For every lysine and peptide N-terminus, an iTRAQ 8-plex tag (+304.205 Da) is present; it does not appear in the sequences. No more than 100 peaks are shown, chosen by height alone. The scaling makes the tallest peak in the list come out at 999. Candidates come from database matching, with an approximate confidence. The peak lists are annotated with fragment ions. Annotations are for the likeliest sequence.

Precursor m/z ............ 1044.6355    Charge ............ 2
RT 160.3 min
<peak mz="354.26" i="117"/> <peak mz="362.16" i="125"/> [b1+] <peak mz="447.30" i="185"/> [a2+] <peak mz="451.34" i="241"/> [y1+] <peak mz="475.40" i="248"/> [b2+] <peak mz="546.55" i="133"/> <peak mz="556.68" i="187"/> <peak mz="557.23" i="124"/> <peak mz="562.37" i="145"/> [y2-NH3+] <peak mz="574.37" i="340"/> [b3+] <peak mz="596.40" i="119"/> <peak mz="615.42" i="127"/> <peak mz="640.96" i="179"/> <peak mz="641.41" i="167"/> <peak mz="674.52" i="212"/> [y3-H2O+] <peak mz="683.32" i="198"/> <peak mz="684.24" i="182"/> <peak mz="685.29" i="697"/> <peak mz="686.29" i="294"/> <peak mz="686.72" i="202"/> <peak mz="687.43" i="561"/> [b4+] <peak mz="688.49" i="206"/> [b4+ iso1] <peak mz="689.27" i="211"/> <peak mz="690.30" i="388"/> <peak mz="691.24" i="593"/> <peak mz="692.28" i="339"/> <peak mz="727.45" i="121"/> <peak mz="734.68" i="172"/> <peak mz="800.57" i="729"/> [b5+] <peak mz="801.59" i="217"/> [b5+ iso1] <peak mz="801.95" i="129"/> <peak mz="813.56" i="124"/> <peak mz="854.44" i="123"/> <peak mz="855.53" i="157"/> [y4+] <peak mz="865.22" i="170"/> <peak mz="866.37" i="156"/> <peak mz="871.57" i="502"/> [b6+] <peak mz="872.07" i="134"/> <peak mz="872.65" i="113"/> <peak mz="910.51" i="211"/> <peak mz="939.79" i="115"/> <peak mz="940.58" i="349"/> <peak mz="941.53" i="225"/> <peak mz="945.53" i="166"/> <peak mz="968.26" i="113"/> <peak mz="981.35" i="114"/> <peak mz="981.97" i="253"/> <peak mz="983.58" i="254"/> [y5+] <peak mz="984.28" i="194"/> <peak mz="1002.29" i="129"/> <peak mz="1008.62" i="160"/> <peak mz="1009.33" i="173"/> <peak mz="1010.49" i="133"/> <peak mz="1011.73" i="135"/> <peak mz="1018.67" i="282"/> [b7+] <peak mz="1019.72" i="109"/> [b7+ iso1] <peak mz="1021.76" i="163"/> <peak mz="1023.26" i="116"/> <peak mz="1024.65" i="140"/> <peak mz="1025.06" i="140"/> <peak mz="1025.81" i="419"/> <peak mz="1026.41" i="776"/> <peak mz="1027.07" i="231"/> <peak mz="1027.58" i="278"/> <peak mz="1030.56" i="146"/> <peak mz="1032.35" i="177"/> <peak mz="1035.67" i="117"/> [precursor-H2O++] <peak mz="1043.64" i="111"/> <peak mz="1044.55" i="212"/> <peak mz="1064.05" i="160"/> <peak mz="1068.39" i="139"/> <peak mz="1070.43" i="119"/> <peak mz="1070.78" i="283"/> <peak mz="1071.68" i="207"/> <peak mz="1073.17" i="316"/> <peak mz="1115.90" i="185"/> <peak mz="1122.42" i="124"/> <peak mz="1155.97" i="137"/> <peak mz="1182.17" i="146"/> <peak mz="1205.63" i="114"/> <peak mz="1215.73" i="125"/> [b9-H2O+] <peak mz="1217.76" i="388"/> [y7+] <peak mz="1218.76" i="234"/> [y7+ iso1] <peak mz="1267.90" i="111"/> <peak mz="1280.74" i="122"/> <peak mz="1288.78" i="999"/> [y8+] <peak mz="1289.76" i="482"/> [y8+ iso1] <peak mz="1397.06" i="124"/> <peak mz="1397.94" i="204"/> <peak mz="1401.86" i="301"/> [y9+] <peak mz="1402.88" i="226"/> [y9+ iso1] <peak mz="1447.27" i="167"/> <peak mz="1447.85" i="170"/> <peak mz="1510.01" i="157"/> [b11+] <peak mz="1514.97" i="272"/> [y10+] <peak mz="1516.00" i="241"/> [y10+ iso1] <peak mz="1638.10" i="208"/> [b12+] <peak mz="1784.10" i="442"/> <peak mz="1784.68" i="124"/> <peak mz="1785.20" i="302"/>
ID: GLVLIAFSQYLQK (confidence 0.99)
Chemical formula: C85[13C]14H162N22[15N]2O24
Calculated monoisotopic mass: 2087.2604 Da
Precursor error: -1.9 ppm
Explained intensity: 36%
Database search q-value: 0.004
Neutral mass: 2087.256 Da
Order not shown by the fragments: Y10-L11

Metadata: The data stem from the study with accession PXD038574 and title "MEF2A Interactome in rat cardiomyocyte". The biological material was derived from Rattus norvegicus. Conditions of this sample: strain: Sprague Dawley; material: primary neonatal cardiomyocytes; treatment: anti-Flag immunoprecipitation; medium: DMEM/F12 with 10% fetal bovine serum; mixed conditions: 3 Flag-MEF2A transfected and 3 non-transfected control IPs. Proteolytic enzyme: trypsin. Tandem mass spectra were obtained on Orbitrap Fusion by means of CID fragmentation. Fragment m/z values are accurate only to about 0.5.